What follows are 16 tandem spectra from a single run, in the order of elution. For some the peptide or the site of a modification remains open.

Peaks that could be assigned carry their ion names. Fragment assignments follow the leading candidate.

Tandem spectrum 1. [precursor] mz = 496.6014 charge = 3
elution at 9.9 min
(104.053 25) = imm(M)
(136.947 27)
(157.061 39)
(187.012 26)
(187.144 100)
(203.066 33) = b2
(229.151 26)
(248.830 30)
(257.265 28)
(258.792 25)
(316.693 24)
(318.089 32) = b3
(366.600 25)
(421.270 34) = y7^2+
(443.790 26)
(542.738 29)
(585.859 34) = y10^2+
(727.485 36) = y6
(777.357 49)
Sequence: SDDMVVNPIKNKK
Estimated probability: 90%

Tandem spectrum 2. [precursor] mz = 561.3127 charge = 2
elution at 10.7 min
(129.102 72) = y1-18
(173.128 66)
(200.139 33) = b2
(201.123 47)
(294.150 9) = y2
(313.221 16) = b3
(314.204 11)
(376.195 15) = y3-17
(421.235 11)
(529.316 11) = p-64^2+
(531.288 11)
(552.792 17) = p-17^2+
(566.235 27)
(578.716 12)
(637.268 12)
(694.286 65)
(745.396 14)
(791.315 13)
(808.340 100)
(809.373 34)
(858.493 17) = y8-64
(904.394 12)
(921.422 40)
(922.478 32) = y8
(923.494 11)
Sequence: AKIELSSVM(ox)K
Estimated probability: 90%

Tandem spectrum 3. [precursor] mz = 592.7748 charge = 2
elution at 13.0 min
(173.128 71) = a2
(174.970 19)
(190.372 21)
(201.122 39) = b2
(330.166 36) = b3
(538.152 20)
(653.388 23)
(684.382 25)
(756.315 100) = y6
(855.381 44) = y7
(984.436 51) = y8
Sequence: SLEVYESDSR
Estimated probability: 90%

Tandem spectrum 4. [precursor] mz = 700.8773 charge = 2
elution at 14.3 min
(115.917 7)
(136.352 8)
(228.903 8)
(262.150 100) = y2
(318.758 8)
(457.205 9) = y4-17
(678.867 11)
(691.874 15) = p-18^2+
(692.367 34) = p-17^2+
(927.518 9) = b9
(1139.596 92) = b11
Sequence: RGEALVISTPDSR
Estimated probability: 60%

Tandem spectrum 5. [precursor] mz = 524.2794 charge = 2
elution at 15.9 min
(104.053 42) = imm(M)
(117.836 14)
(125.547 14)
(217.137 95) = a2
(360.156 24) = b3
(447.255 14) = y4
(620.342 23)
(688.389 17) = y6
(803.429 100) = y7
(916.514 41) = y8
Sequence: MLDIQQATK
Estimated probability: 99%

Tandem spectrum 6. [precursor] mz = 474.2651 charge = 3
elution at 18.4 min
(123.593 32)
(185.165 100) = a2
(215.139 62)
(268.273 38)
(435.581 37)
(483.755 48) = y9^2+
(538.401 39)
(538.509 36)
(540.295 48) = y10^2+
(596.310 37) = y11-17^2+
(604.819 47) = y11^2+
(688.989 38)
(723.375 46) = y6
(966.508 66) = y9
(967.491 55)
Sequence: VLEISGVGYRAEK
Estimated probability: 90%

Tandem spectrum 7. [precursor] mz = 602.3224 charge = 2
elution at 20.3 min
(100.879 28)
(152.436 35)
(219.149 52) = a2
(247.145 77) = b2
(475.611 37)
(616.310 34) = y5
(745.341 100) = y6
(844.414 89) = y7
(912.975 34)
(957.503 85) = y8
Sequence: VFLVETNPER
Estimated probability: 90%

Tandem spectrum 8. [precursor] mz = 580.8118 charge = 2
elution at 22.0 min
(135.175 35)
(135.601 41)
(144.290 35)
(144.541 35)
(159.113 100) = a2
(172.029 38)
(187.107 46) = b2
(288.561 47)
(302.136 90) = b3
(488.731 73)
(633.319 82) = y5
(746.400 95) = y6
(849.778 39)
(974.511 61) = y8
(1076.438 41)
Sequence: SVDIIITEDR
Estimated probability: 90%

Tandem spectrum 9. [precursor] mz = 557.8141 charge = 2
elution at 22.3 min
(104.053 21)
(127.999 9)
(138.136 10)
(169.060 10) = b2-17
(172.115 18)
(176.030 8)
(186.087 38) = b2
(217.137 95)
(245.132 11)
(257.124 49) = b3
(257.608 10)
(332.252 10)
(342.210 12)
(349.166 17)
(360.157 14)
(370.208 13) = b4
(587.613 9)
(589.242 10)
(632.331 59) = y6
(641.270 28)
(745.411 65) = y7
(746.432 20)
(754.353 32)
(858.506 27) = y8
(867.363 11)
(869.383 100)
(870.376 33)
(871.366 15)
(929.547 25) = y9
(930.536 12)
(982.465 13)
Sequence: GQAIISEIAGR
Estimated probability: 90%

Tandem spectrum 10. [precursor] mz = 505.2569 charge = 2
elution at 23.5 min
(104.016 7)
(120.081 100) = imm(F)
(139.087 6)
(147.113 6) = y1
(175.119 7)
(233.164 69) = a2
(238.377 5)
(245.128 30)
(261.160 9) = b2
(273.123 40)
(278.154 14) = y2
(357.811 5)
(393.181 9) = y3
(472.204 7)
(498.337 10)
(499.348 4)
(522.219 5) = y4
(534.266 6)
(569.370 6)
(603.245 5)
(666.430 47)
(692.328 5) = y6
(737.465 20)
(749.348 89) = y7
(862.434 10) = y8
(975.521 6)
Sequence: FLGGIEDMK
Estimated probability: 99%

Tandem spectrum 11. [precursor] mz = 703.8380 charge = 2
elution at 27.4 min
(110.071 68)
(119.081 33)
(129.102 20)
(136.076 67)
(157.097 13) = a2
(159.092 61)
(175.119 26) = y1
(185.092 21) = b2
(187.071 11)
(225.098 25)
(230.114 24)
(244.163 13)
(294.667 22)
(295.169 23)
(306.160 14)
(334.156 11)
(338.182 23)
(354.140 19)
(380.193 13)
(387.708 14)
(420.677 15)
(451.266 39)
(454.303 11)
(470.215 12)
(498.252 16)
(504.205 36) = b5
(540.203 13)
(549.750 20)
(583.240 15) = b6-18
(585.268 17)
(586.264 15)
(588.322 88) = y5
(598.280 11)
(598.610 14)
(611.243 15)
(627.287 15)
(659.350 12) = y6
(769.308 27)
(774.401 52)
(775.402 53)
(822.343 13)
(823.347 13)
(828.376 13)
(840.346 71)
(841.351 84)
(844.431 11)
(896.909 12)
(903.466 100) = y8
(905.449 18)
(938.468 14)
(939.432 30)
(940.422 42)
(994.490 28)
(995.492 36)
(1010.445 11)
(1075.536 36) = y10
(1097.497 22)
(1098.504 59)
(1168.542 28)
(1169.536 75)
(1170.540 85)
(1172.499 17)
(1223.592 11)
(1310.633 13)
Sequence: PSFGDPFAANVER
Estimated probability: 99%
Apparently also in the isolation window: TQSHEADAVACGYWHLYR, 3+, precursor 702.99. Ions: 230.114 b2; 338.182 y2; 451.266 y3; 769.308 b7; 774.401 y5; 840.346 b8; 994.490 y7; 1097.497 y8; 1168.542 y9

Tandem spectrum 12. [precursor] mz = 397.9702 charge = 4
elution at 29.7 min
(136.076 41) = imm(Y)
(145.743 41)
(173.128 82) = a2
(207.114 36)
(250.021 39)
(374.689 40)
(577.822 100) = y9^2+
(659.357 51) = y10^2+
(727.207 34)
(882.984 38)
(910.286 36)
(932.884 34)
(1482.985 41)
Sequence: SLAYSILFRHPER
Estimated probability: 60%

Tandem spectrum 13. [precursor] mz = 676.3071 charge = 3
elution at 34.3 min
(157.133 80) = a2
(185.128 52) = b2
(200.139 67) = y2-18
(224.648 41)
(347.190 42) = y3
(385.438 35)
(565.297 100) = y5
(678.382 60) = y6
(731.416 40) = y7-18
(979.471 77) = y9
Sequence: AINDGLEM(ox)GMDDAIAFEAK
Estimated probability: 50%
Alternatives: AINDGLEMGM(ox)DDAIAFEAK - 40%
These differ only in where the modification sits.

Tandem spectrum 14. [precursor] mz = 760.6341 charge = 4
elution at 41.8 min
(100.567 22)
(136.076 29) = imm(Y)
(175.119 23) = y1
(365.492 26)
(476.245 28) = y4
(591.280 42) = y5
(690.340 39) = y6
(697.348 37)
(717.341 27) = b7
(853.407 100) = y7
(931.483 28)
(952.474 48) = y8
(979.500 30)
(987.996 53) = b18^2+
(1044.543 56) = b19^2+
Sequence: KGESESVVEVFKNQLDANLVYVDATER
Estimated probability: 90%

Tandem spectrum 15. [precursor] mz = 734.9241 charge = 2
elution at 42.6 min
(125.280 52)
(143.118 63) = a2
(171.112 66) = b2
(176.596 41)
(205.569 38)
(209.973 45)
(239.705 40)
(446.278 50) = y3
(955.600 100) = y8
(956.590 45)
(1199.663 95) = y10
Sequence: GLVDEPVSILWLK
Estimated probability: 90%

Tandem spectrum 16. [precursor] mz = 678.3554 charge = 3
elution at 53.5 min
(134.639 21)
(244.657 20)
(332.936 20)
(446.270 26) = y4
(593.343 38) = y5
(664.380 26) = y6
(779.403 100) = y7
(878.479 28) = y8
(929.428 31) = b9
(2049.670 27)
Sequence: LANGETLDDILVDAFATVR
Estimated probability: 90%

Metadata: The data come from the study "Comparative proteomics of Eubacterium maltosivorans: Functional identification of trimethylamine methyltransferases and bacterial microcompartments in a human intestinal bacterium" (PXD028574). The sample material stems from Eubacterium maltosivorans. Experimental condition: material: cells; medium: basal medium with 2.5 g/L peptone and 2.5 g/L yeast extract; time: late exponential phase. Enzyme: trypsin. Recorded with HCD fragmentation (instrument: Orbitrap Exploris 480).